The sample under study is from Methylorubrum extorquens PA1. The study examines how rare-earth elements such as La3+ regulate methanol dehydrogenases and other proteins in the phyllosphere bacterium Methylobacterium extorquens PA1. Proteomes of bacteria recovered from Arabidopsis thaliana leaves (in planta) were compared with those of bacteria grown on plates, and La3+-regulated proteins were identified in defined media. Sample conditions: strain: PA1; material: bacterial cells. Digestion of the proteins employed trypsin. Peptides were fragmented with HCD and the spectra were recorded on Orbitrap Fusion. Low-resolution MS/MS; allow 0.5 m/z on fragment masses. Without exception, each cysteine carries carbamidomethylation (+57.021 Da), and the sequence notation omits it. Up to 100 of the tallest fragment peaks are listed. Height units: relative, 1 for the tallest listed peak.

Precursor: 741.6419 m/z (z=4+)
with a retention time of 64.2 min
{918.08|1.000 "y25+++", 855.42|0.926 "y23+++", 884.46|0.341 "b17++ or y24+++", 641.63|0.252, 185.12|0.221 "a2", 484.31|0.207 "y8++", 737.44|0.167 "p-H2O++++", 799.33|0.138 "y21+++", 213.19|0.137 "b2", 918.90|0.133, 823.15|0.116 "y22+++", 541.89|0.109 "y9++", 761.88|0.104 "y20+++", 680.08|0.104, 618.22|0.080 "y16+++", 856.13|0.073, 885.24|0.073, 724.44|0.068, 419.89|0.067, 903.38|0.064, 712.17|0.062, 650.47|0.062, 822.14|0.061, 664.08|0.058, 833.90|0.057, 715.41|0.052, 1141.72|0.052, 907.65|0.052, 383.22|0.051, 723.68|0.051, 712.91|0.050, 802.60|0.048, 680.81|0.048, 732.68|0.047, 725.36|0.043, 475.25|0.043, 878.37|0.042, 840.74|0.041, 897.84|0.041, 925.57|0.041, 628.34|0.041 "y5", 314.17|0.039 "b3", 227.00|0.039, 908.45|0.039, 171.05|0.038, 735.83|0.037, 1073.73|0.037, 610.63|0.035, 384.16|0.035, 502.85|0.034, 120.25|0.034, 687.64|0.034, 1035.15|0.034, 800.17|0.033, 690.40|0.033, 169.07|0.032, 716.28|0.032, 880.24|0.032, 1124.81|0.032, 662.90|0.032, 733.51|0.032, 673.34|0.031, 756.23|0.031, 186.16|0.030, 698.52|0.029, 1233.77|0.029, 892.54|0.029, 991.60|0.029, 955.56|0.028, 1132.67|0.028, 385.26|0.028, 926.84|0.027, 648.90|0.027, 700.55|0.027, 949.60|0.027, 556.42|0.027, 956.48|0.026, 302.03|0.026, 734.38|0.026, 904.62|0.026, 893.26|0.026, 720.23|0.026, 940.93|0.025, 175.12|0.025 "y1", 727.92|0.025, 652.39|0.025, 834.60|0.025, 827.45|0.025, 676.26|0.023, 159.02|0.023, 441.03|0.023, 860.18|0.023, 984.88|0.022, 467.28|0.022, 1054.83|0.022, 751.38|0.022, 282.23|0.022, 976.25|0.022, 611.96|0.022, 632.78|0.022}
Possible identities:
#1 VLTSPAINVTDADRITVDDEPLPARER [confident]
PTMs: none; Formula: C126H211N37O45; Mass error: +0.8 ppm; Backbone bonds with an ion: 11 of 26; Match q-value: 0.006; Taxon: Methylorubrum extorquens; Measured neutral mass: 2962.538 Da; Stretches of unproven order: V1-L2, N8-D11, A12-D18, E20-L22, P23-E26